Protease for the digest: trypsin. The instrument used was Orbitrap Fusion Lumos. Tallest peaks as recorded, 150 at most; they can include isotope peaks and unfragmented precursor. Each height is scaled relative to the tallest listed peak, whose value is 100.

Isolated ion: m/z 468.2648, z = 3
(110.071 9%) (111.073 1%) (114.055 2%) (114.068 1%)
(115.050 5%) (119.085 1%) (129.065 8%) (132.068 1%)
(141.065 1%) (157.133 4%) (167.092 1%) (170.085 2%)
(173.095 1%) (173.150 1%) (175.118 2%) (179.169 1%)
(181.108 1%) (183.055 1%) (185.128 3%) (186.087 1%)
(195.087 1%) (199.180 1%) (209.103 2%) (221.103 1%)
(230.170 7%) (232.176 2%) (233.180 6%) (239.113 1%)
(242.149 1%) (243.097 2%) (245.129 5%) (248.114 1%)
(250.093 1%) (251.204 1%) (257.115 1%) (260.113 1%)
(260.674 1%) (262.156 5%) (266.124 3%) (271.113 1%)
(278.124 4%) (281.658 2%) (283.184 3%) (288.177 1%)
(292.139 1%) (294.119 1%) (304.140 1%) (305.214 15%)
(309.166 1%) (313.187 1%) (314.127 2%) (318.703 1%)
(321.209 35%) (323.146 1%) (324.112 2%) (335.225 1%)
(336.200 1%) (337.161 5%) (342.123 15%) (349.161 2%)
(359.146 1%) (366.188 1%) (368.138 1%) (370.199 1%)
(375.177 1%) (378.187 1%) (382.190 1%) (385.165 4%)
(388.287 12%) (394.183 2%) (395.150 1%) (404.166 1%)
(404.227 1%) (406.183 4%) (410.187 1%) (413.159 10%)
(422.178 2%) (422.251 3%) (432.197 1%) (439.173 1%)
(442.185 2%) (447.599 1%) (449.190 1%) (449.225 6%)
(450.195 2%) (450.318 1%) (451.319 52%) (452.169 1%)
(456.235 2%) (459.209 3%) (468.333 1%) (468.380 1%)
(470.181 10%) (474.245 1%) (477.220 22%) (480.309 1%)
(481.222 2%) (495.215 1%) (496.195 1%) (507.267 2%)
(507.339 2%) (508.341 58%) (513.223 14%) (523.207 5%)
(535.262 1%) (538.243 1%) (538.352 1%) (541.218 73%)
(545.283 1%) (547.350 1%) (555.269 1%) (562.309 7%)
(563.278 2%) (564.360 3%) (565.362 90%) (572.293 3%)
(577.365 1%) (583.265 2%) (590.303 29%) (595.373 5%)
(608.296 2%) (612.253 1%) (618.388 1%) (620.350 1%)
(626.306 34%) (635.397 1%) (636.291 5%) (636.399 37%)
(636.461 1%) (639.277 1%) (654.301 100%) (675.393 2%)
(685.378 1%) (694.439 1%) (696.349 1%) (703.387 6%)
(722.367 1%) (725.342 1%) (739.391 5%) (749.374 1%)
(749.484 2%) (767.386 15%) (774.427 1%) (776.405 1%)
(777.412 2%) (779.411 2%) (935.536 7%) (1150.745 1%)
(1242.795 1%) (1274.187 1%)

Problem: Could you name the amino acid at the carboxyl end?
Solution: Lysine (K)

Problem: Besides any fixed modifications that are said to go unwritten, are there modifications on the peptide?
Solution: Yes. Modification list: oxidation on M1 and a TMTpro tag on K12.

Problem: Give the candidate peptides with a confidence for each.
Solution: M(+15.99)GHAGAIIAGGK(+304.21) (strong, 90%); or MGH(+15.99)AGAIIAGGK(+304.21) (very weak, 10%)
Localization is not certain.

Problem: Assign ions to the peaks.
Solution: 110.071 immonium H, 115.050 internal-GG, 129.065 internal-AG, 141.065 b2-64, 157.133 internal-AI-28, 167.092 internal-GH-28, 181.108 internal-HA-28, 185.128 internal-AI, 186.087 internal-AGG, 195.087 internal-GH, 209.103 internal-HA, 242.149 internal-GAI, 266.124 internal-GHA, 271.113 b6(2+), 278.124 b3-64, 283.184 y3(2+), 305.214 cleaved tag, 313.187 internal-AGAI, 314.127 a3, 318.703 y4(2+), 323.146 internal-GHAG, 324.112 b3-18, 337.161 internal-HAGA, 342.123 b3, 349.161 b4-64, 385.165 a4, 395.150 b4-18, 406.183 b5-64, 413.159 b4, 442.185 a5, 451.319 y1, 452.169 b5-18, 470.181 b5, 477.220 b6-64, 508.341 y2, 513.223 a6, 523.207 b6-18, 541.218 b6, 547.350 y3-18, 565.362 y3, 590.303 b7-64, 618.388 y4-18, 626.306 a7, 636.291 b7-18, 636.399 y4, 654.301 b7, 703.387 b8-64, 739.391 a8, 749.374 b8-18, 749.484 y5, 767.386 b8, 774.427 b9-64

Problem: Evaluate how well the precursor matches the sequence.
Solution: Since the calculated m/z is 468.2647, the error works out to +0.2 ppm.

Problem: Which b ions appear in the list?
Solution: b3, b4, b5, b6, b7 and b8.

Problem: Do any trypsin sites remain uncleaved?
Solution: Missed sites: 0.